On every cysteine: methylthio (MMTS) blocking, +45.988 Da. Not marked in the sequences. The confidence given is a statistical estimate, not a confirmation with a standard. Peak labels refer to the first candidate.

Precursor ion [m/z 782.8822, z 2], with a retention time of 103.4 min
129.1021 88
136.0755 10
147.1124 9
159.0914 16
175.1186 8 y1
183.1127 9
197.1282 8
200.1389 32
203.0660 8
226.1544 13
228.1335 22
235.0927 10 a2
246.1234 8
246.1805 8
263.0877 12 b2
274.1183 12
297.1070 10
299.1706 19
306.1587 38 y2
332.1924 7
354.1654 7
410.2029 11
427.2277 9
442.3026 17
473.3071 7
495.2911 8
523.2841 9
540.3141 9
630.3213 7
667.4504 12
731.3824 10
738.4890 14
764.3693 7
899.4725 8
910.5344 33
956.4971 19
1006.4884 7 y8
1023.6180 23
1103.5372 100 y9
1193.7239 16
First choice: ICAKPLETELDMR - 99%
Modified residues: only the fixed ones
Formula: C65H113N17O21S3
Calculated monoisotopic mass: 1563.7459 Da
Explained intensity: 26%
Source protein: ADP-ribosylation factor guanine nucleotide-exchange factor SEC7 (SEC7, P11075)
Organism: Saccharomyces cerevisiae
Observed mass: 1563.750 Da

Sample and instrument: Sample organism: Saccharomyces cerevisiae. Recorded for this sample: material: whole cell lysate, affinity pulldown eluate; medium: YPD; time: mid-exponential phase. Digestion of the proteins employed trypsin. Measured on Q Exactive.